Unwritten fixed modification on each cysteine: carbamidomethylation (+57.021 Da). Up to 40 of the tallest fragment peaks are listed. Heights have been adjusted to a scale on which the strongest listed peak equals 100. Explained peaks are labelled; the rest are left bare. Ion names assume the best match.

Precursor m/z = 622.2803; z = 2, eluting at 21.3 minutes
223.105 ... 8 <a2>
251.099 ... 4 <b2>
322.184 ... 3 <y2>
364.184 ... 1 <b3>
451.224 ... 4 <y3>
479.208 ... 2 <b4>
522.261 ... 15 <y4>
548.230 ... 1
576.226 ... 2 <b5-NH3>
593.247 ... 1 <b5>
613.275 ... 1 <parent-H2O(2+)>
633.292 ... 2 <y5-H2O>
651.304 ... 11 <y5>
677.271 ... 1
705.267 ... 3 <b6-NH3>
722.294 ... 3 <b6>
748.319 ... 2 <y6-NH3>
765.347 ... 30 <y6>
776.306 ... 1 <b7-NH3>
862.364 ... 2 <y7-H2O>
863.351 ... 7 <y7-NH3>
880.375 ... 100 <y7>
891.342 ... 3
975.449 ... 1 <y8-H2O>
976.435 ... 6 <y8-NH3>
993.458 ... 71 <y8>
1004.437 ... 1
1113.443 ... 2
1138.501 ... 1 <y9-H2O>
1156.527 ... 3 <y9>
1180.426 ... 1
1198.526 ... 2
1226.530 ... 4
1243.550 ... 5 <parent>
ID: SYIDNEAEFR [very strong]
Molecular formula: C54H78N14O20; Mass error: -4.5 ppm; Explained intensity: 95%; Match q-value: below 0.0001; Protein: Transaldolase (PDIGIT_LOCUS14027, A0A9W4UTG1); Species: Periconia digitata; Neutral mass: 1242.546 Da

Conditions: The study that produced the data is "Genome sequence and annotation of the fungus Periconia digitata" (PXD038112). Sample origin: Periconia digitata. Sample conditions: strain: Y3 (CNCM I-4278); material: mycelium. The protease here was trypsin. Which instrument? timsTOF Pro.